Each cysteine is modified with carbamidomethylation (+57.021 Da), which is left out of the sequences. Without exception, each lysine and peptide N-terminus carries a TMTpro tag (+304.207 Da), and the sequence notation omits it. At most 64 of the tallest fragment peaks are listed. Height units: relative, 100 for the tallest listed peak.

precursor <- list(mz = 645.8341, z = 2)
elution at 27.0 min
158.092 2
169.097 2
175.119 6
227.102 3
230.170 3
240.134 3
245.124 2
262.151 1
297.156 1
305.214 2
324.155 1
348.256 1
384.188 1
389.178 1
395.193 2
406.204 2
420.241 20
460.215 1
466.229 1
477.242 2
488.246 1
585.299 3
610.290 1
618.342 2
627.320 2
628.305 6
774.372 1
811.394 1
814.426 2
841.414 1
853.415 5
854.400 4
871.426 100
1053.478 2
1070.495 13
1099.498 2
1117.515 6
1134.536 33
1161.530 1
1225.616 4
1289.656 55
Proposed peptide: DPEPAAGSSR
Probability correct: 99%
Modified residues: only the fixed ones
Calculated mass: 1289.6536 Da
Intensity explained: 58%
Bonds covered: 6 of 9
Order not fixed by the main ion series: E3-A5, G7-S8
Peak annotations: 158.092 (y1-NH3), 169.097 (PA internal), 175.119 (y1), 227.102 (PE internal), 240.134 (PAA internal), 245.124 (y2-NH3), 262.151 (y2), 297.156 (PAAG internal), 305.214 (whole tag), 324.155 (PEP internal), 384.188 (PAAGS internal), 389.178 (y4-NH3), 395.193 (PEPA internal), 406.204 (y4), 420.241 (b1), 460.215 (y5-NH3), 466.229 (PEPAA internal), 477.242 (y5), 618.342 (a3), 627.320 (y7-H2O), 628.305 (y7-NH3), 774.372 (y8), 814.426 (b5), 853.415 (y9-H2O), 854.400 (y9-NH3), 871.426 (y9)

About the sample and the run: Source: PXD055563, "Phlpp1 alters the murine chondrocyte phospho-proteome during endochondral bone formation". Taxonomy: Mus musculus. Sample details: material: chondrocytes; extract: total protein (unenriched); fraction: 07. For digestion, trypsin was used. The data come from Orbitrap Fusion Lumos.